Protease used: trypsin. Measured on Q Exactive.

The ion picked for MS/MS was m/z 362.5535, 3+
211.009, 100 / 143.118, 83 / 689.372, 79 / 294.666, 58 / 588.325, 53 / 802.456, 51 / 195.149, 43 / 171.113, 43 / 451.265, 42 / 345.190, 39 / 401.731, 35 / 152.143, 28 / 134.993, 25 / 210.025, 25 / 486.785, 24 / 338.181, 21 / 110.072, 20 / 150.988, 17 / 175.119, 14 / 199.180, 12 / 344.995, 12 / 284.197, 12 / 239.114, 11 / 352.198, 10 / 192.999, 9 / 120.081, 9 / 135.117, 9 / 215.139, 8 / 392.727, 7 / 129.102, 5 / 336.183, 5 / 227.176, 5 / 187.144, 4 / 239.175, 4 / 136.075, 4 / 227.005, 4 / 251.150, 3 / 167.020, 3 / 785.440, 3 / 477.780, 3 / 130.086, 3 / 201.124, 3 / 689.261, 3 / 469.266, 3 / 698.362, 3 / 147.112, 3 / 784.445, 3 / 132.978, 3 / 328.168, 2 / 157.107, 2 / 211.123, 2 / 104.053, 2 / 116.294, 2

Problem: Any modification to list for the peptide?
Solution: Nope.

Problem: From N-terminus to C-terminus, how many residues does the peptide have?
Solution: 9 residues.

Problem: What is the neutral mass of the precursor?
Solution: The m/z less the proton mass (1.00728), all multiplied by 3, is 1084.639 Da.

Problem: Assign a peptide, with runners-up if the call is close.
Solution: LGILTHLYR, probability 99%

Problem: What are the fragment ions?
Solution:
mz,ion
110.072,imm. H
136.075,imm. Y
143.118,a2
157.107,y1-H2O
171.113,b2
175.119,y1
187.144,LT-CO internal
199.180,IL-CO internal
215.139,LT internal
227.176,IL internal
239.114,TH internal
251.150,HL internal
284.197,b3
294.666,y4++
336.183,y5-H2O++
338.181,y2
345.190,y5++
352.198,LTH internal
392.727,y6-H2O++
401.731,y6++
451.265,y3
477.780,y8-H2O++
486.785,y8++
588.325,y4
689.372,y5
784.445,y6-H2O
802.456,y6

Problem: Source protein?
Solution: N-acetyl-D-glucosamine kinase (NAGK, Q9UJ70), residues 198 to 206.

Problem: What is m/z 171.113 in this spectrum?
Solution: m/z 171.113 is assigned as b2, that is, the first 2 residues (LG), charge 1+.